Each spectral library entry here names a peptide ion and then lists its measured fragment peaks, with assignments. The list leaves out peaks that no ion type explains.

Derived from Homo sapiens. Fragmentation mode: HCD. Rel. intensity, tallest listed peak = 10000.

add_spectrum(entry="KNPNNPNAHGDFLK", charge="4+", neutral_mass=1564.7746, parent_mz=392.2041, moz=np.array([110.072,120.082,129.103,130.088,147.114,226.121,243.148,260.200,323.174,326.150,333.510,394.214,407.269,437.219,451.233,454.246,499.760,551.268,579.323,592.258,716.378,787.420,901.466]), y=np.array([2847,3844,7654,4292,10000,2782,855,764,847,1802,2949,723,1149,2239,2231,2975,7375,724,2493,1051,695,1057,862]), ann=["Imm-H","Imm-F","y1-H2O","y1-NH3","y1","b2-NH3","b2","y2","b3-NH3","internal NPN","y9 3+","y7 2+","y3","b4-NH3","y8 2+","b4","y9 2+","b5-NH3","y5","internal PNAHGD","y6","y7","y8"])
Certainty: 99%